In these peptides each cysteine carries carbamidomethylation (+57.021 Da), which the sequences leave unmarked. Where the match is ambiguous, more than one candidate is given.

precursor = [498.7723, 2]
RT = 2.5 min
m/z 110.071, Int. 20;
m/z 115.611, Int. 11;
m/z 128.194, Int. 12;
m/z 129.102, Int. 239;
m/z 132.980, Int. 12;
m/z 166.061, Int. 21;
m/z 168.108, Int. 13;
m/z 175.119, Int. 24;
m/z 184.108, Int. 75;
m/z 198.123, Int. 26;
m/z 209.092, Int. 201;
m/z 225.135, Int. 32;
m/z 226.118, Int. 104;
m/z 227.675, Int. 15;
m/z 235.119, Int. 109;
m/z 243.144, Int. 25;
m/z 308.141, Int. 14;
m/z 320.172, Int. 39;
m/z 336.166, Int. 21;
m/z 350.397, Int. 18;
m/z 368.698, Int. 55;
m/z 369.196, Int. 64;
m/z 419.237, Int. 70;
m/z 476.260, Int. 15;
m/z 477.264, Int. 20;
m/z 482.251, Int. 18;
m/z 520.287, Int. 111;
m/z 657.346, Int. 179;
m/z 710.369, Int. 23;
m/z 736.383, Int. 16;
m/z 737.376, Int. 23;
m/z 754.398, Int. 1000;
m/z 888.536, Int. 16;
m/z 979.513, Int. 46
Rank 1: NKPHTPFR
Reliability: 99%
Calculated monoisotopic mass: 995.5301 Da
Mass error: -0.1 ppm
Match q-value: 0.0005
Neutral mass: 995.530 Da
Identified fragments:
imm(H): 110.07
y1: 175.12
b2-18: 225.14
b2-17: 226.12
int(PH): 235.12
b2: 243.14
y5-18^2: 320.17
int(PHT): 336.17
y6-18^2: 368.70
y3: 419.24
y4: 520.29
y5: 657.35
y6-18: 736.38
y6-17: 737.38
y6: 754.40

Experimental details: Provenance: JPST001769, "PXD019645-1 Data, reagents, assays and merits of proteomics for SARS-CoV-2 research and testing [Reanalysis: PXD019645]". The protease used was trypsin. Spectrometer: Orbitrap Fusion Lumos.